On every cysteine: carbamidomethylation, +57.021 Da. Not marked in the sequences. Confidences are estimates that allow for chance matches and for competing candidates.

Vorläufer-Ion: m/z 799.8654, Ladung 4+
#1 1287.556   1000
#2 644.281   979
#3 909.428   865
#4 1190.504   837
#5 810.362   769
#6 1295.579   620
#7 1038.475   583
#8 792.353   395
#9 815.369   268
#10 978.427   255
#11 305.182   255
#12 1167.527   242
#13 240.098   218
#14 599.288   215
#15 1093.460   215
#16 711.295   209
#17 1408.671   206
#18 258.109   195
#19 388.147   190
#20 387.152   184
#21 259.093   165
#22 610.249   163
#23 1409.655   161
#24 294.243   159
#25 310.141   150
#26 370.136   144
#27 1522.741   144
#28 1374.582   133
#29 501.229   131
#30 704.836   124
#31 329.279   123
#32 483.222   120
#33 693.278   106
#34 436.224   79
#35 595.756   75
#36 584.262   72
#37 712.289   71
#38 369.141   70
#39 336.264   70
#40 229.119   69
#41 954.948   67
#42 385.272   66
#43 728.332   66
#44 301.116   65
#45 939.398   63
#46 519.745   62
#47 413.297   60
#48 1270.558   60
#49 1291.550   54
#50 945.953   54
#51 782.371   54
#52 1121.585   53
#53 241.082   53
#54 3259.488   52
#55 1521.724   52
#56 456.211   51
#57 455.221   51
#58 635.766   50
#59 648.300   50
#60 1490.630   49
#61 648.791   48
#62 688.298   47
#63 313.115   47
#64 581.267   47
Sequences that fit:
1. DIDHETVVEEQIIGENSPPDYSEYMTGK as its M+1 isotope, fairly high
Modified residues: none
Chemical formula: C137H207N33O53S
Monoisotopic mass: 3194.4238 Da
Backbone bonds with an ion: 20 of 27
Protein match: Transcriptional repressor protein YY1 (YY1, P25490)
Position in protein: 231-258
Species: Homo sapiens
Order not fixed by the main ion series: D1-I2, D3-E5, G14-N16, T26-K28
Peak assignments:
* 229.12 = b2
* 240.10 = int EQ-H2O
* 241.08 = int EE-H2O
* 258.11 = int EQ
* 259.09 = int EE
* 301.12 = int GEN
* 305.18 = y3
* 310.14 = int PPD
* 369.14 = int EEQ-H2O
* 387.15 = int EEQ
* 388.15 = int GENS
* 436.22 = y4
* 455.22 = b8(2+)
* 519.75 = b9(2+)
* 581.27 = y5-H2O
* 584.26 = b10(2+)
* 595.76 = y10(2+)
* 599.29 = y5
* 610.25 = b5
* 635.77 = y11-NH3(2+)
* 644.28 = y11(2+)
* 648.30 = b11(2+)
* 693.28 = b6-H2O
* 704.84 = b12(2+)
* 711.30 = b6
* 728.33 = y6
* 782.37 = a7
* 792.35 = b7-H2O
* 810.36 = b7
* 815.37 = y7
* 909.43 = b8
* 945.95 = b17-H2O(2+)
* 954.95 = b17(2+)
* 978.43 = y8
* 1038.48 = b9
* 1093.46 = y9
* 1167.53 = b10
* 1190.50 = y10
* 1287.56 = y11
* 1295.58 = b11
* 1374.58 = y12
* 1408.67 = b12
* 1521.72 = b13

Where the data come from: Sample from Homo sapiens. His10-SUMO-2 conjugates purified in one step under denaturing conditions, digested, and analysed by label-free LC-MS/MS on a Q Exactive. Sample details: strain: U2OS; extract: His10-SUMO-2 conjugate purification (denaturing). Digest: trypsin. Fragmentation was carried out by HCD.